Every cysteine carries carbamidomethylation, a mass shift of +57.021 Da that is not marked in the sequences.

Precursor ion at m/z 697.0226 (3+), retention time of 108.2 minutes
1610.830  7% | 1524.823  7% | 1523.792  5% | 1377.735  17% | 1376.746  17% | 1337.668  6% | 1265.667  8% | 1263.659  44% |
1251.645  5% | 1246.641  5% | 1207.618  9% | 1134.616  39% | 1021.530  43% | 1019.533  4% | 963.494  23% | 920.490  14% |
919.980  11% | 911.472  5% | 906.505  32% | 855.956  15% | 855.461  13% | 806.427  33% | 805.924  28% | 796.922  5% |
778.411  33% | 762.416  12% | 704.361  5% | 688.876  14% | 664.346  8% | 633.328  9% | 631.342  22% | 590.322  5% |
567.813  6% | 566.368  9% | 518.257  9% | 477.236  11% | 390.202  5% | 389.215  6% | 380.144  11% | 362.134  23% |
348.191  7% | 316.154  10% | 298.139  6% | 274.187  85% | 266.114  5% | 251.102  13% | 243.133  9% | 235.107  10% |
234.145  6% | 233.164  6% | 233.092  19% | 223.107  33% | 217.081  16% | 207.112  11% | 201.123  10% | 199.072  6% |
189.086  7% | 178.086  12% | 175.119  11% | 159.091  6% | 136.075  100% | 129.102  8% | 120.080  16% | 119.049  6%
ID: YSEVSFLELDKFLEDVR
ID confidence: very strong
Not ruled out: none found
Molecular formula: C96H145N21O31
Calculated monoisotopic mass: 2088.0415 Da
Error: +2.1 ppm
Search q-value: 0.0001
Precursor neutral mass: 2088.046 Da
Order not shown by the fragments: none
Fragment annotation:
1610.830  7% <y13> | 1524.823  7% <?> | 1523.792  5% <?> | 1377.735  17% <?> | 1376.746  17% <y11> | 1337.668  6% <?> | 1265.667  8% <?> | 1263.659  44% <y10> |
1251.645  5% <?> | 1246.641  5% <y10-NH3> | 1207.618  9% <?> | 1134.616  39% <y9> | 1021.530  43% <y8> | 1019.533  4% <?> | 963.494  23% <y16^2+> | 920.490  14% <y15^2+ isotope> |
919.980  11% <y15^2+> | 911.472  5% <y15-NH3^2+> | 906.505  32% <y7> | 855.956  15% <y14^2+ isotope> | 855.461  13% <y14^2+> | 806.427  33% <y13^2+ isotope> | 805.924  28% <y13^2+> | 796.922  5% <y13-H2O^2+> |
778.411  33% <y6> | 762.416  12% <y12^2+> | 704.361  5% <?> | 688.876  14% <y11^2+> | 664.346  8% <?> | 633.328  9% <?> | 631.342  22% <y5> | 590.322  5% <?> |
567.813  6% <y9^2+> | 566.368  9% <?> | 518.257  9% <y4> | 477.236  11% <internal SFLE> | 390.202  5% <internal FLE> | 389.215  6% <y3> | 380.144  11% <b3> | 362.134  23% <b3-H2O> |
348.191  7% <internal SFL> | 316.154  10% <?> | 298.139  6% <?> | 274.187  85% <y2> | 266.114  5% <?> | 251.102  13% <b2> | 243.133  9% <internal LE> | 235.107  10% <internal SF> |
234.145  6% <?> | 233.164  6% <?> | 233.092  19% <b2-H2O> | 223.107  33% <a2> | 217.081  16% <internal SE> | 207.112  11% <internal SF-CO> | 201.123  10% <?> | 199.072  6% <internal SE-H2O> |
189.086  7% <internal SE-CO> | 178.086  12% <?> | 175.119  11% <y1> | 159.091  6% <?> | 136.075  100% <immonium Y> | 129.102  8% <?> | 120.080  16% <immonium F> | 119.049  6% <?>

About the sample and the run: The biological material was derived from Rattus norvegicus. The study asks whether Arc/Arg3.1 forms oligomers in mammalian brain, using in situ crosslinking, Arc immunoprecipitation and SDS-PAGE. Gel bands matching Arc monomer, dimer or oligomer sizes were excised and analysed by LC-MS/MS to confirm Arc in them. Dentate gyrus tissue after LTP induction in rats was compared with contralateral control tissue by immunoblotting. The peptides come from proteins digested with trypsin. Spectra were recorded on Orbitrap Exploris 480 using HCD fragmentation.